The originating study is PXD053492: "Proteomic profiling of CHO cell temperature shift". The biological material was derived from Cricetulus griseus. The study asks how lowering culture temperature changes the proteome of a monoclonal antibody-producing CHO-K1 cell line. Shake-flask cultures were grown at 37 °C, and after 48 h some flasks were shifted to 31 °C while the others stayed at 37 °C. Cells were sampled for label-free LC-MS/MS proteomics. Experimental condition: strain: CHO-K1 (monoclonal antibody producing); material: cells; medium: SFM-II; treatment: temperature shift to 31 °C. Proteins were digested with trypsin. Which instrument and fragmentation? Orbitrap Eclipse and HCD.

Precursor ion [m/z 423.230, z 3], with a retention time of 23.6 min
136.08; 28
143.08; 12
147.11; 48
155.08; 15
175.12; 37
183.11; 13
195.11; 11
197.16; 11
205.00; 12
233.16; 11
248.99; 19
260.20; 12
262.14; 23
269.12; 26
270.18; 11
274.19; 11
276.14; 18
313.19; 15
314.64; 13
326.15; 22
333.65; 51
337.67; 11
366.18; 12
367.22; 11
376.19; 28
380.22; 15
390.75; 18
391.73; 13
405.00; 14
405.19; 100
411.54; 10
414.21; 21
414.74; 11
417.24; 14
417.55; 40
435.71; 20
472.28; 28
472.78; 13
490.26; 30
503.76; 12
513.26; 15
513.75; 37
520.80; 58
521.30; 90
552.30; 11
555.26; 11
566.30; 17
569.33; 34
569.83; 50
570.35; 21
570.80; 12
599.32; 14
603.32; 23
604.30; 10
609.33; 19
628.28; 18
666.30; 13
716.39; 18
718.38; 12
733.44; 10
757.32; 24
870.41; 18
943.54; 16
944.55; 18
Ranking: {"KLGVIEDHSNR": "confident"}
Elemental formula: C53H90N18O18
Calculated mass: 1266.6680 Da
Protein match: Endoplasmin (Hsp90b1, G3HQM6)
Precursor neutral mass: 1266.668 Da
Specificity: one end was not made by the enzyme
Stretches of unproven order: K1-L2, G3-V4
Ion assignments:
mz,ion
175.12,y1
314.64,y5 2+
376.19,y3
417.55,precursor-NH3 3+
435.71,y7 2+
490.26,b9 2+
513.26,y4
513.75,y9 2+
628.28,y5
757.32,y6
870.41,y7